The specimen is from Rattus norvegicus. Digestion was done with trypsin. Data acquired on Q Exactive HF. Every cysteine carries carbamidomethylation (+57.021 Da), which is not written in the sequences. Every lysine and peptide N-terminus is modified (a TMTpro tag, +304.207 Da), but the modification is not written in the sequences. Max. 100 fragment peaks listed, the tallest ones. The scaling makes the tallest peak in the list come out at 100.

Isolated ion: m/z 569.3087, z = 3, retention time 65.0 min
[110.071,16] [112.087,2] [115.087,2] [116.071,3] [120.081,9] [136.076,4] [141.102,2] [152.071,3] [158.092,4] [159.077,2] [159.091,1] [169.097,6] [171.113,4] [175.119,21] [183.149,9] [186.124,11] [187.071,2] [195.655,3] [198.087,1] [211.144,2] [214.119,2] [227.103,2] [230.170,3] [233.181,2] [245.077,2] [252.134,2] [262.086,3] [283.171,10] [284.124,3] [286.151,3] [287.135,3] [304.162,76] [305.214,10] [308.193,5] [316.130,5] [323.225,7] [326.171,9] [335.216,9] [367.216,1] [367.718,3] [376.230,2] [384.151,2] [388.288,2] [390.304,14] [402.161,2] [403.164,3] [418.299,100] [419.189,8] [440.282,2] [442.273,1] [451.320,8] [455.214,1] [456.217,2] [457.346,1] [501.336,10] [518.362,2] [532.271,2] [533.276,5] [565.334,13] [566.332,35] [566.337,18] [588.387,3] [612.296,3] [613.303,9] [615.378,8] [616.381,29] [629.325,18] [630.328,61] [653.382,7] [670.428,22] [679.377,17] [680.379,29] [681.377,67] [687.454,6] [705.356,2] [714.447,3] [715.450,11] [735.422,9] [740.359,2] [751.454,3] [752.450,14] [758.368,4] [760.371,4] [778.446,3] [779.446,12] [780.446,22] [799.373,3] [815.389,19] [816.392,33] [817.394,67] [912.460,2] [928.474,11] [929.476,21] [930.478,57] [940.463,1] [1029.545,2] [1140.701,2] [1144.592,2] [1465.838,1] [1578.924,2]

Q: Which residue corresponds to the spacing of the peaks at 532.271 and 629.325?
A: The interval measures 97.054 and matches proline (P), residue mass 97.053.

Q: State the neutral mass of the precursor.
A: The expression (m/z − 1.00728) × 3 evaluates to 1704.904 Da.

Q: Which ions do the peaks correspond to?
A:
* 175.119 = y1
* 304.162 = y2
* 419.189 = y3
* 532.271 = y4
* 629.325 = y5
* 758.368 = y6
* 815.389 = y7
* 928.474 = y8
* 418.299 = b1
* 565.334 = b2
* 679.377 = b3
* 778.446 = b4
* 158.092 = y1-NH3
* 286.151 = y2-H2O
* 287.135 = y2-NH3
* 402.161 = y3-NH3
* 612.296 = y5-NH3
* 740.359 = y6-H2O
* 501.336 = b2-CH4SO
* 615.378 = b3-CH4SO
* 714.447 = b4-CH4SO
* 390.304 = a1
* 284.124 = int GEP
* 326.171 = int PID
* 455.214 = int EPID
* 112.087 = Imm-R-NH3
* 305.214 = tag ion

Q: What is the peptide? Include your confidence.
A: IM[+15.9949]NVIGEPIDER
Probability correct: 99%
Also possible: none

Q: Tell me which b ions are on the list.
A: b1, b2, b3 and b4.

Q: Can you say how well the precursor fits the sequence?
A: Computed m/z 569.3086, giving +0.1 ppm error.

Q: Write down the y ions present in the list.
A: y1, y2, y3, y4, y5, y6, y7 and y8.